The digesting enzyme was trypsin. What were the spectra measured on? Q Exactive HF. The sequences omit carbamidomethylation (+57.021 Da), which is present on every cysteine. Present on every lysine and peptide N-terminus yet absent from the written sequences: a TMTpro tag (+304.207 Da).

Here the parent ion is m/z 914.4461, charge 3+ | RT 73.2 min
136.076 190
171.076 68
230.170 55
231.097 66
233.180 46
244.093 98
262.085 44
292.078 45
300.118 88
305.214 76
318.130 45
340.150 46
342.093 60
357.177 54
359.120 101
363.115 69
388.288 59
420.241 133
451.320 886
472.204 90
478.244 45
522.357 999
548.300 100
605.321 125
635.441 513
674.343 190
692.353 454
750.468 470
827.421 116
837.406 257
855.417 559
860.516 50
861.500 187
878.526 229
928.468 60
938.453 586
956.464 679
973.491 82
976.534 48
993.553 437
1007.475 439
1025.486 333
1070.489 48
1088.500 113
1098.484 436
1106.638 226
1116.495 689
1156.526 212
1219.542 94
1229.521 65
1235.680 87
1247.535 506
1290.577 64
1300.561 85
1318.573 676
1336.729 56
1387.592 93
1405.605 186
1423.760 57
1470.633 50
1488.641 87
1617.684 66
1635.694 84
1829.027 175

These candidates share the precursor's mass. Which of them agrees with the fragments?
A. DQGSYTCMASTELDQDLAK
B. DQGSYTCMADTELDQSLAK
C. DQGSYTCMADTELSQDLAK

Option: A; peptide: DQGSYTCMASTELDQDLAK. Match counts for b and y ions: 22 for A, 14 for B and 16 for C.

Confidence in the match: 99%
Labelled peaks: y2 at 522.357, y1 at 451.320, b7 at 1116.495, b6 at 956.464, b9 at 1318.573, b6-H2O at 938.453, b5 at 855.417, y3 at 635.441, b8 at 1247.535, y4 at 750.468, b4 at 692.353, y6 at 993.553, b7-H2O at 1098.484, y15²⁺ at 1025.486, b5-H2O at 837.406, y5 at 878.526, y7 at 1106.638, imm(Y) at 136.076, b4-H2O at 674.343, y5-NH3 at 861.500, b10 at 1405.605, b1 at 420.241, b3 at 605.321, a5 at 827.421, a7 at 1088.500, internal DQD at 359.120, b2 at 548.300, internal DQ at 244.093, a8 at 1219.542, b10-H2O at 1387.592, internal LDQD at 472.204, internal STE-H2O at 300.118, y8 at 1235.680, b11-H2O at 1488.641, b9-H2O at 1300.561, b12 at 1635.694, intact tag at 305.214, internal CMA at 363.115, internal TE at 231.097, b12-H2O at 1617.684, b8-H2O at 1229.521, a9 at 1290.577, a6 at 928.468, y10 at 1423.760, y9 at 1336.729, internal LDQ at 357.177, y5-H2O at 860.516, y6-NH3 at 976.534, internal STE at 318.130, internal CM at 292.078, internal TC at 262.085